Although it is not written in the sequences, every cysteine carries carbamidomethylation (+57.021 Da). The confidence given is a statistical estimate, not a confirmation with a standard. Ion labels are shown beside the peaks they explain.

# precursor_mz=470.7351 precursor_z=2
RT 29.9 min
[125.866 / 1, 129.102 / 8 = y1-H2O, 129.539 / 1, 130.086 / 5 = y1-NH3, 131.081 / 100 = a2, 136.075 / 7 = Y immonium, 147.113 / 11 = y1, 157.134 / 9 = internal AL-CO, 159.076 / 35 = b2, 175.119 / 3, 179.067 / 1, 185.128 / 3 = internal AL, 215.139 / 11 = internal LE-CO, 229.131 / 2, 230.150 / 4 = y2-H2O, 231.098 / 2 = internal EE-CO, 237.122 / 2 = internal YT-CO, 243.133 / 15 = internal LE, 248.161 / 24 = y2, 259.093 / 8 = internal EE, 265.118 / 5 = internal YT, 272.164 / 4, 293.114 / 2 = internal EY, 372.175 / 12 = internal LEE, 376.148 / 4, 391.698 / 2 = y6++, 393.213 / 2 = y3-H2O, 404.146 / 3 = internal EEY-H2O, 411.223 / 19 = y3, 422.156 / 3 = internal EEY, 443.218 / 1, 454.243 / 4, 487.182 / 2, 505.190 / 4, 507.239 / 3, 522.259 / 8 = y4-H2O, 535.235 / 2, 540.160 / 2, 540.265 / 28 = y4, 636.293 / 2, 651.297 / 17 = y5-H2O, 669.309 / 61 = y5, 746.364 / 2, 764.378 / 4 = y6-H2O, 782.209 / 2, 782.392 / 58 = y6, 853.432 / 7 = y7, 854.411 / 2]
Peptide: SALEEYTK (firm, 99%)
Calculated monoisotopic mass: 939.4549 Da; Precursor error: +0.8 ppm; Explained intensity: 92%; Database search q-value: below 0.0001; Source protein: Apolipoprotein A-I (APOA1, P02647); Residues: 255-262; Taxon: Homo sapiens; Cleavage: one end was not made by the enzyme

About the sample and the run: Sampled organism(s): Homo sapiens. Enzyme used for proteolysis: trypsin. Fragmentation was carried out by HCD, with LTQ Orbitrap Elite as the instrument.